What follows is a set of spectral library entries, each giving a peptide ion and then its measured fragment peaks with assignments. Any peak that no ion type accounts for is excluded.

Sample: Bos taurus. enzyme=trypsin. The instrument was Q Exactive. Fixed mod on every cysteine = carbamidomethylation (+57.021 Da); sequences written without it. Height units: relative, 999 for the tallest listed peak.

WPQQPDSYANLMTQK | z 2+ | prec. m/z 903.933
  101.072: 152 imm Q
  129.103: 114 y1-H2O
  136.076: 64 imm Y
  147.114: 123 y1
  159.093: 199 imm W
  226.120: 246 internal PQ
  230.115: 63 internal TQ
  256.146: 122 a2
  257.126: 75 internal QQ
  257.162: 66 y2-H2O
  258.146: 67 y2-NH3
  275.173: 74 y2
  284.140: 126 b2
  354.179: 281 internal PQQ
  376.220: 266 y3
  395.174: 72 b3-NH3
  412.200: 164 b3
  507.262: 139 y4
  512.265: 61 a4
  523.232: 165 b4-NH3
  540.259: 356 b4
  734.390: 68 y6
  805.427: 117 y7
  810.890: 173 y14++
  895.419: 108 precursor-NH3++
  1055.521: 123 y9
  1187.516: 76 b10
  1250.585: 75 y11-NH3
  1267.604: 999 y11
  1378.637: 147 y12-NH3
  1395.664: 91 y12
  1506.704: 67 y13-NH3
Reliability: 99%

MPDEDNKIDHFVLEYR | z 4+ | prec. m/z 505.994
  104.054: 999 imm M
  110.072: 341 imm H
  120.082: 866 imm F
  136.076: 147 imm Y
  175.120: 332 y1
  185.093: 249 internal PD-CO
  201.124: 80 internal ID-CO
  213.088: 357 internal PD
  215.140: 79 internal LE-CO
  229.119: 185 internal ID
  243.135: 129 internal LE
  245.078: 76 internal DE
  253.094: 87 internal DH
  338.184: 689 y2
  342.131: 130 internal PDE
  457.158: 244 internal PDED
  467.227: 337 y3
  482.258: 161 y7++
  580.311: 855 y4
  588.200: 92 b5
  596.313: 87 y9++
  598.260: 96 b10++
  630.642: 367 y15+++
  660.361: 78 y10++
  679.380: 689 y5
  717.382: 100 y11++
  774.897: 140 y12++
  826.448: 406 y6
  830.413: 85 y13-H2O++
  839.418: 147 y13++
  888.422: 71 y14-NH3++
  896.931: 308 y14++
  963.509: 186 y7
  1078.535: 232 y8
  1191.620: 90 y9
Reliability: 99%

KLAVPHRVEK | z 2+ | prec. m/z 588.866
  101.108: 34 a1
  129.103: 566 y1-H2O
  130.087: 11 y1-NH3
  143.119: 18 internal AV-CO
  147.113: 28 y1
  171.113: 11 internal AV
  185.129: 35 internal LA
  214.192: 36 a2
  224.177: 44 b2-H2O
  225.161: 34 b2-NH3
  242.187: 57 b2
  258.146: 10 y2-H2O
  276.157: 11 y2
  284.198: 20 internal LAV
  285.230: 19 a3
  295.214: 28 b3-H2O
  296.198: 30 b3-NH3
  313.225: 66 b3
  375.225: 12 y3
  383.223: 51 y6++
  384.298: 171 a4
  394.283: 21 b4-H2O
  395.267: 27 b4-NH3
  412.293: 236 b4
  468.277: 29 y8++
  515.813: 30 b9++
  524.819: 79 y9++
  531.327: 22 y4
  579.861: 16 precursor-H2O++
  580.353: 40 precursor-NH3++
  619.333: 28 internal PHRVE
  668.386: 33 y5
  747.428: 30 y6-H2O
  748.410: 31 y6-NH3
  765.439: 999 y6
  864.508: 129 y7
  901.575: 11 b8
  918.520: 13 y8-NH3
  935.545: 364 y8
  1030.621: 19 b9
  1048.630: 168 y9
Reliability: 99%

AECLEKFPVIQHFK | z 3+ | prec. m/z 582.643
  102.056: 360 imm E
  110.072: 495 imm H
  120.082: 999 imm F
  129.103: 655 y1-H2O
  133.044: 415 imm C(cam)
  147.113: 230 y1
  173.093: 969 a2
  201.088: 537 b2
  294.182: 215 y2
  361.119: 352 b3
  403.166: 296 internal ECL
  431.242: 364 y3
  434.757: 280 y7++
  542.274: 140 y4-NH3
  559.301: 213 y4
  672.385: 648 y5
  771.455: 255 y6
  773.418: 303 y12++
  868.507: 974 y7
  878.410: 404 b7
  1015.575: 363 y8
Reliability: 99%